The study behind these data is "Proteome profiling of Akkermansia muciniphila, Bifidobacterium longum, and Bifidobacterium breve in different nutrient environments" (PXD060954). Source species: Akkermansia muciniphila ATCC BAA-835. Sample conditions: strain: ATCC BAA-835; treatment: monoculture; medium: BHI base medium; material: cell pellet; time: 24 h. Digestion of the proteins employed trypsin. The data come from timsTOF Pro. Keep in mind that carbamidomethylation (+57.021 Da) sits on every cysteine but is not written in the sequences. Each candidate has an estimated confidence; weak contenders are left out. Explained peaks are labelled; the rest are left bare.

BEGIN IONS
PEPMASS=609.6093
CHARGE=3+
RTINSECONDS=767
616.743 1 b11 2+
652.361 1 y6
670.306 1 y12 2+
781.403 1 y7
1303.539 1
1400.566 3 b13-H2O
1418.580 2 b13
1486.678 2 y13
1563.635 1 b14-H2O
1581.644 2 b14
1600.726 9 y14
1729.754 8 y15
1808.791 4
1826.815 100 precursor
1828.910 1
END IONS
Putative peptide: PENFGRDDDEGVSYVK
How sure: 0.99
Close rivals: -
Modified residues: none; Theoretical neutral mass: 1825.8119 Da; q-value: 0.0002; Termini: one end was not made by the enzyme; Order not fixed by the main ion series: G5-D9, V12-S13, V15-K16